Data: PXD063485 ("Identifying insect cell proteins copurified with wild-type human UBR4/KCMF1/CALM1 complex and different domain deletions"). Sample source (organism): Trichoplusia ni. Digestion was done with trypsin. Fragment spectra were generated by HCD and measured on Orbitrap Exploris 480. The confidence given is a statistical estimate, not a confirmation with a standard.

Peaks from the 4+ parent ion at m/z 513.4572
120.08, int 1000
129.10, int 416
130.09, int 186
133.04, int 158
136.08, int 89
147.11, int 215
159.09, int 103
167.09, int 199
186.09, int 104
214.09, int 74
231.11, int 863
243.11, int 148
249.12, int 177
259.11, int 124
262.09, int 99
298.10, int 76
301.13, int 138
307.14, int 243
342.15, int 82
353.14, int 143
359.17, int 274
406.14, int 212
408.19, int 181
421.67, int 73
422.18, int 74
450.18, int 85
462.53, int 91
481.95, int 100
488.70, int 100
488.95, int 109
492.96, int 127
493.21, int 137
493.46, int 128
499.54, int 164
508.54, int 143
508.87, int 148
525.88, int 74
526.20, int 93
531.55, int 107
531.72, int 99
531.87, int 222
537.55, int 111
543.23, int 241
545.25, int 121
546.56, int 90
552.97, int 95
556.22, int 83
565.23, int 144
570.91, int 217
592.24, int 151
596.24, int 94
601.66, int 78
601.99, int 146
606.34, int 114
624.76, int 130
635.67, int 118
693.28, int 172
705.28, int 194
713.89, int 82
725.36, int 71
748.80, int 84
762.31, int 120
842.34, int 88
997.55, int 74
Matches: none found
Observed mass: 2049.800 Da